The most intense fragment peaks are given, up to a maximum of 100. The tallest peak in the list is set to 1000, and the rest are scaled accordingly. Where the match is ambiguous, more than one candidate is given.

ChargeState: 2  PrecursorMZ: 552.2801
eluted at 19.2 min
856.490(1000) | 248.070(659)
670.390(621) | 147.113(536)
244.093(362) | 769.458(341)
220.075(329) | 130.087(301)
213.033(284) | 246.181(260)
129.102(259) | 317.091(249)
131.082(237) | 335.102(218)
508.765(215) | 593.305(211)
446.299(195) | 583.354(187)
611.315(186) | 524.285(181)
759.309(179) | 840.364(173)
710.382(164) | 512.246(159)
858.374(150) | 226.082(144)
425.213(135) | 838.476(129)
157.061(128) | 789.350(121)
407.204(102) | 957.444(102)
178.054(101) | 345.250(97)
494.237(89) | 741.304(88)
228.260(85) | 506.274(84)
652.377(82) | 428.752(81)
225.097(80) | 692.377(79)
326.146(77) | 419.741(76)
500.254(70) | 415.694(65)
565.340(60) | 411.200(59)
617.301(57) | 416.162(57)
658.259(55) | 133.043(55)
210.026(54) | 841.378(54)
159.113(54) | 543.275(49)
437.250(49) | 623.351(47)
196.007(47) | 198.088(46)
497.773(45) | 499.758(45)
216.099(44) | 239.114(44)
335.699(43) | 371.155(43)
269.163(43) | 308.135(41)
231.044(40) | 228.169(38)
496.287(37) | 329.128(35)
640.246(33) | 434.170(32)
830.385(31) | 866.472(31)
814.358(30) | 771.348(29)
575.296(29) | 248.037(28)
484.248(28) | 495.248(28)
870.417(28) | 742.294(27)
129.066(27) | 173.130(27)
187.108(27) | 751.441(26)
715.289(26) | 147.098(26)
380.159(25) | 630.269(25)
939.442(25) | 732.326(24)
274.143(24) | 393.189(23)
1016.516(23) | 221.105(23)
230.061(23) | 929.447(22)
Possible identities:
  SC(cam)SVSHTVVK (prob. 99%)
Molecular formula: C45H78N14O16S; Mass error: +1.4 ppm; Matched intensity: 68%; Cleavages seen: 9 of 9; Precursor neutral mass: 1102.546 Da
Marked peaks:
  147.113 y1 +K
  246.181 y2 +V
  345.250 y3 +V
  446.299 y4 +T
  583.354 y5 +H
  670.390 y6 +S
  335.699 y6 2+
  769.458 y7 +V
  856.490 y8 +S
  428.752 y8 2+
  1016.516 y9 +C(cam)
  508.765 y9 2+
  248.070 b2 +SC(cam)
  335.102 b3 +S
  434.170 b4 +V
  658.259 b6 +SH
  759.309 b7 +T
  380.159 b7 2+
  858.374 b8 +V
  957.444 b9 +V
  129.102 y1-H2O
  130.087 y1-NH3
  228.169 y2-H2O
  565.340 y5-H2O
  652.377 y6-H2O
  751.441 y7-H2O
  838.476 y8-H2O
  419.741 y8-H2O 2+
  499.758 y9-H2O 2+
  500.254 y9-NH3 2+
  230.061 b2-H2O
  317.091 b3-H2O
  416.162 b4-H2O
  640.246 b6-H2O
  741.304 b7-H2O
  371.155 b7-H2O 2+
  840.364 b8-H2O
  939.442 b9-H2O
  220.075 a2
  630.269 a6
  830.385 a8
  929.447 a9
  543.275 p-H2O 2+
  159.113 int SV-CO
  187.108 int SV
  221.105 int HT-H2O
  225.097 int SH
  239.114 int HT
  274.143 int SVS
  308.135 int SHT-H2O
  326.146 int SHT
  411.200 int SVSH
  425.213 int VSHT
  437.250 int HTVV
  133.043 immonium C(cam)

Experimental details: Taxon: Temnothorax nylanderi. Proteins were cut into peptides with trypsin. Setup: Q Exactive HF, HCD.